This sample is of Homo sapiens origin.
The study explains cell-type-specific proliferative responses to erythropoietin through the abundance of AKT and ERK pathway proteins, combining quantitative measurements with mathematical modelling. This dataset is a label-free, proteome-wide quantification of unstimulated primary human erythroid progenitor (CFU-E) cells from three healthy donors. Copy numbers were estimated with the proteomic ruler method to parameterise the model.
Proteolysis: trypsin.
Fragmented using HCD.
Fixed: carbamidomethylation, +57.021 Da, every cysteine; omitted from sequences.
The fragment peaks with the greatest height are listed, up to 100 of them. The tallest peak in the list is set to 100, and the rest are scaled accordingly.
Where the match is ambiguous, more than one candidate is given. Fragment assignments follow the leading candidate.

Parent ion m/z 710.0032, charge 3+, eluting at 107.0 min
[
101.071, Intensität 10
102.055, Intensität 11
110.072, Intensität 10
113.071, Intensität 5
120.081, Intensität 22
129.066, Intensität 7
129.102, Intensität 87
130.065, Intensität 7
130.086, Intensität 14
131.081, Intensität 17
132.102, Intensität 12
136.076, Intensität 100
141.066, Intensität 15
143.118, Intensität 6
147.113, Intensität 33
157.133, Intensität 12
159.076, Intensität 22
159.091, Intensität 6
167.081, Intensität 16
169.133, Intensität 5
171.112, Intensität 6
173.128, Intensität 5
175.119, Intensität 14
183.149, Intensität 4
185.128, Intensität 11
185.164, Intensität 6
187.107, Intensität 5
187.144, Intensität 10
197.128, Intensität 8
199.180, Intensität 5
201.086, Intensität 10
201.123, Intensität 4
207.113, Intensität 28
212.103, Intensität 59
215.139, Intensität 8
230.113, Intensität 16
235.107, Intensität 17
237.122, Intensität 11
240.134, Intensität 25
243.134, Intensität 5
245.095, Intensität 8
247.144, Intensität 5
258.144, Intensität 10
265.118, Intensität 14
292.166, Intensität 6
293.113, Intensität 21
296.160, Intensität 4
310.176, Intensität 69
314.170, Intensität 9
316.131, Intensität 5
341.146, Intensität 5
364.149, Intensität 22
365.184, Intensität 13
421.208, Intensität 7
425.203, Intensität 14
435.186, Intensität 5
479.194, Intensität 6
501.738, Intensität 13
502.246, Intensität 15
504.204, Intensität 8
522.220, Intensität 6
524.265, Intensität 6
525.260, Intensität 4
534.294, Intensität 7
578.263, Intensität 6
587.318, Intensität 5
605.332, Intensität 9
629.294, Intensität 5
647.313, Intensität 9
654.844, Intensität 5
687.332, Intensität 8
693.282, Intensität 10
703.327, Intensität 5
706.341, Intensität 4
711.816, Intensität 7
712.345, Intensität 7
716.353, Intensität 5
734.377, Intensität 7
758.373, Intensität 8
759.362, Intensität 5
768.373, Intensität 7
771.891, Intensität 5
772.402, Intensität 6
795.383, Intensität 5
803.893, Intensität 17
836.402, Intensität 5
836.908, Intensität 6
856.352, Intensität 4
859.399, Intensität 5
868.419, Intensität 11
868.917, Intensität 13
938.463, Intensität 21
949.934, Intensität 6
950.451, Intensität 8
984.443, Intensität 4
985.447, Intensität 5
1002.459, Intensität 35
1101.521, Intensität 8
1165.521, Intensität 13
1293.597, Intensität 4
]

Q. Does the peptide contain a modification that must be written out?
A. Yes, modified as follows: oxidation on M12.

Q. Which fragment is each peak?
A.
136.076	imm Y
129.102	y(1)-H2O
310.176	y(2)
212.103	b(3)-H2O
1002.459	y(8)
147.113	y(1)
207.113	int. AY-CO
240.134	int. EK-H2O
159.076	b(2)
364.149	int. AYE
938.463	y(8)-CH4SO
293.113	int. YE
235.107	int. AY
131.081	a(2)
803.893	y(13)++
230.113	b(3)
141.066	b(2)-H2O
425.203	y(3)
130.086	y(1)-NH3
265.118	int. YE-CO
868.917	y(14)++ isotope
1165.521	y(9)
501.738	y(8)++
157.133	int. AL-CO
102.055	imm E
868.419	y(14)++
185.128	int. AL
201.086	int. EA
258.144	int. EK
647.313	y(10)++
314.170	int. EAL
215.139	int. LE-CO
245.095	int. PM[Oxidation]
1101.521	y(9)-CH4SO
687.332	y(5)
758.373	y(6)
504.204	b(5)-H2O
534.294	int. LEKY
421.208	int. EKY
768.373	y(12)++
524.265	y(4)
292.166	y(2)-H2O
578.263	int. PM[Oxidation]AYV
522.220	b(5)
479.194	int. YPM[Oxidation]A
243.134	int. LE
435.186	int. AYEA
759.362	y(12)-H2O++
985.447	y(8)-H2O isotope
771.891	y(13)-CH4SO++
316.131	int. PM[Oxidation]A
703.327	y(11)-NH3++
795.383	y(13)-NH3++
984.443	y(8)-H2O
706.341	b(7)
296.160	int. EAL-H2O

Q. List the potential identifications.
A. ASAYEALEKYPM[Oxidation]AYVDYK
How sure: 0.99
Next best: none close

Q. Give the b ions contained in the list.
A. b2, b3, b5 and b7.

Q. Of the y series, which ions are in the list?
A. y1, y2, y3, y4, y5, y6, y8, y9, y10, y12, y13 and y14.

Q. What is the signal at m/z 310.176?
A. The peak at m/z 310.176 is assigned to y(2), which represents the last 2 residues (YK), charge 1+.

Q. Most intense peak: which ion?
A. Peak at m/z 136.076, assigned imm Y: the immonium ion of tyrosine.